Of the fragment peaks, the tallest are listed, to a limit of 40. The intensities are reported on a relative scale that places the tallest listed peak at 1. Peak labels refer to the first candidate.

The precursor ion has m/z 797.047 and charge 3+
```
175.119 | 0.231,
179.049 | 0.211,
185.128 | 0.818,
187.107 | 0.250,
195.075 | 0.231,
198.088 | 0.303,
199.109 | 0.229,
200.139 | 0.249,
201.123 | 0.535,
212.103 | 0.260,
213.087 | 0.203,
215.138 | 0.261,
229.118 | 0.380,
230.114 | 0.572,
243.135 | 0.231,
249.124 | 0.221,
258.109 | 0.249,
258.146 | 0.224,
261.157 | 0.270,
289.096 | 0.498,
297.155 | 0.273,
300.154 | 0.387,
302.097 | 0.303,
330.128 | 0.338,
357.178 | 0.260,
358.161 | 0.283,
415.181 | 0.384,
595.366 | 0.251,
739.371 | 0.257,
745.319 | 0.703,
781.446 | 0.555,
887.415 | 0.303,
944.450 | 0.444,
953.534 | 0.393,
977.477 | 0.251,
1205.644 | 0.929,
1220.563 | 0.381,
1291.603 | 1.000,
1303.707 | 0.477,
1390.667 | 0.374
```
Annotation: [(739.371, "y8"), (977.477, "y10"), (1220.563, "y12"), (1291.603, "y13"), (1390.667, "y14"), (185.128, "b2"), (300.154, "b3"), (415.181, "b4"), (302.097, "int ADD"), (330.128, "int DDV"), (357.178, "int EQV"), (358.161, "int DLE")]
Candidates: {"LADDVDLEQVANETHGHVGADLA": 0.90}
Mods: none
Calculated monoisotopic mass: 2388.1193 Da
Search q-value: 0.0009
Species: Mus musculus
Observed mass: 2388.119 Da
Cleavage: one end was not made by the enzyme
Order not fixed by the main ion series: L1-A2, V5-Q9, N12-E13, T14-H15, G16-A23

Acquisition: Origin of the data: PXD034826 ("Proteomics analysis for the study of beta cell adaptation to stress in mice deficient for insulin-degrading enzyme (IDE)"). Species of origin: Mus musculus. The sample: strain: NOD; material: pancreatic islets. The digest was prepared with trypsin. Acquisition was done on timsTOF. Note that fragments of known charge are reported as if singly charged.